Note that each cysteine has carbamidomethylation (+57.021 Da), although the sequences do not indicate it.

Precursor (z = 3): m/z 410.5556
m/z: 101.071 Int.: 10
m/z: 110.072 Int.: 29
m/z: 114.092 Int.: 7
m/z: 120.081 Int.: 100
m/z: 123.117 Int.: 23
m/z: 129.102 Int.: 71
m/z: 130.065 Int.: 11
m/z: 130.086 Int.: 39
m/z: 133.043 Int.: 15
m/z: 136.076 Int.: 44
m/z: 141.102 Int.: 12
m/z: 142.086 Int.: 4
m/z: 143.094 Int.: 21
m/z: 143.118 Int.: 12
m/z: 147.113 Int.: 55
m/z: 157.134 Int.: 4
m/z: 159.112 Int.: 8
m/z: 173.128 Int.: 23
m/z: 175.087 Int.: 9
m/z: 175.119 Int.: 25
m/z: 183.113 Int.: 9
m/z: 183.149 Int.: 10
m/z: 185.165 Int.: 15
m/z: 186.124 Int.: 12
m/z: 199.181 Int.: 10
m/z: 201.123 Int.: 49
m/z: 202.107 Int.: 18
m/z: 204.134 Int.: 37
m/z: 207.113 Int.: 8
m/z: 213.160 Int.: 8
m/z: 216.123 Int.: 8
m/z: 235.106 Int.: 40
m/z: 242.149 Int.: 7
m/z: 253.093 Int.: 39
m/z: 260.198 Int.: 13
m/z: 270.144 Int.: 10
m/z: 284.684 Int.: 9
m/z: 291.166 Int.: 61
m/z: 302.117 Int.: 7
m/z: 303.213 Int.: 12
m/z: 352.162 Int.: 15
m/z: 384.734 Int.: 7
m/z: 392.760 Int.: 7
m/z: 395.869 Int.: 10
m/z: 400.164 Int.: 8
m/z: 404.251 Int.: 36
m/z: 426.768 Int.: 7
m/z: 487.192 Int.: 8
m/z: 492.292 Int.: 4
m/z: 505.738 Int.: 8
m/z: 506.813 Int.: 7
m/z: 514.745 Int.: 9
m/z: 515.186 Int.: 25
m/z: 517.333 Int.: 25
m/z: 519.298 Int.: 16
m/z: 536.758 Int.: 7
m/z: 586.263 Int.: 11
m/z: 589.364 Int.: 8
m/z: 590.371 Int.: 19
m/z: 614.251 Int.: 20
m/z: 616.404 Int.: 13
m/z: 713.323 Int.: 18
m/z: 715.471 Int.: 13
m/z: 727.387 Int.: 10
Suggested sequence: DFDHVVLLSGK
How sure: very strong
Chemical formula: C56H88N14O17
Intensity explained: 65%
Protein: Disintegrin and metalloproteinase domain-containing protein 7 (ADAM7, Q9H2U9)
Protein positions: 284-294
Taxon: Homo sapiens
Peak assignments: 147.113 = y(1), 204.134 = y(2), 291.166 = y(3), 404.251 = y(4), 517.333 = y(5), 616.404 = y(6), 715.471 = y(7), 426.768 = y(8)^2+, 515.186 = b(4), 614.251 = b(5), 713.323 = b(6), 129.102 = y(1)-18, 130.086 = y(1)-17, 186.124 = y(2)-18, 235.106 = a(2), 487.192 = a(4), 586.263 = a(5), 173.128 = internal-LS-28, 183.113 = internal-LS-18, 185.165 = internal-VL-28, 201.123 = internal-LS, 213.160 = internal-VL, 253.093 = internal-DH, 352.162 = internal-DHV, 400.164 = internal-FDH, 110.072 = imm(H), 120.081 = imm(F)

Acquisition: Taxon: Homo sapiens. The enzyme used for digestion was trypsin. Tandem mass spectra were obtained by HCD.